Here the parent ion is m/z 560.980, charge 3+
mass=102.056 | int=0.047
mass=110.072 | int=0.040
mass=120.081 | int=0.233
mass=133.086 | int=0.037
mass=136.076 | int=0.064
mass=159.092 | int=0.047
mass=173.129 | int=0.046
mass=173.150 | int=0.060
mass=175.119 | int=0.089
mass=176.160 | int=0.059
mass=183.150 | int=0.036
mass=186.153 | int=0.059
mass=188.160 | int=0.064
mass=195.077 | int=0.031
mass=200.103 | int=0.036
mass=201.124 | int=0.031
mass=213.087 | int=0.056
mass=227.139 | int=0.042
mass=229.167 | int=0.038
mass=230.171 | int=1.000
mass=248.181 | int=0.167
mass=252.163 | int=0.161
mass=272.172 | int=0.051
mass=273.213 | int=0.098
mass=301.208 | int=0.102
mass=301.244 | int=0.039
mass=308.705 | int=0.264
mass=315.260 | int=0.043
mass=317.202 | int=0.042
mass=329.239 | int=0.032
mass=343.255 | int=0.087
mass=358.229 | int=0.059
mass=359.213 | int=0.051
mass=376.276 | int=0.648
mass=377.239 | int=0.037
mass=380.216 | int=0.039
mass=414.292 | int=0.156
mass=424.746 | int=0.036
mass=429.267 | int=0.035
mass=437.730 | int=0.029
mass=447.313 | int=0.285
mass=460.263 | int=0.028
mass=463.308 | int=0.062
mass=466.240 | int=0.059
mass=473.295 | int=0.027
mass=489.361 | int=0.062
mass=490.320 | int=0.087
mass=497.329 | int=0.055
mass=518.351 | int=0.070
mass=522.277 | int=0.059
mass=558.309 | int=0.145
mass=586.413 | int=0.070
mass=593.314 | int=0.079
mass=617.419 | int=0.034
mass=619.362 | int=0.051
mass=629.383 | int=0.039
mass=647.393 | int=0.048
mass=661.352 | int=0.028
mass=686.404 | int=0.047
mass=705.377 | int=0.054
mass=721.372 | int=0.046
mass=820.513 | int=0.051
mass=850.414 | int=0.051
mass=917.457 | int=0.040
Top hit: [TMT6plex]-GAAEFETVEAAK[TMT6plex]
Certainty: 99%
Competing matches: none
Modifications: a TMT 6/10/11-plex tag on the N-terminus and a TMT 6/10/11-plex tag on K12 | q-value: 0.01 | From protein: Uncharacterized protein (EMIHUDRAFT_432160, R1EJE6) | Residues: 224-235 | Species: Emiliania huxleyi | Measured neutral mass: 1679.918 Da
Fragment annotation: 102.06 = Imm-E, 120.08 = Imm-F, 230.17 = cleaved tag, 358.23 = b2, 376.28 = y1, 429.27 = b3, 447.31 = y2, 518.35 = y3, 558.31 = b4, 629.38 = y4-H2O, 647.39 = y4, 705.38 = b5, 917.46 = b7-H2O

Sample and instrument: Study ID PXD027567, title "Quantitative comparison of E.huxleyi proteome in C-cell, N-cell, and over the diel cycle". Sample organism: Emiliania huxleyi. Digest: trypsin. How were the spectra acquired? On Q Exactive HF, using HCD.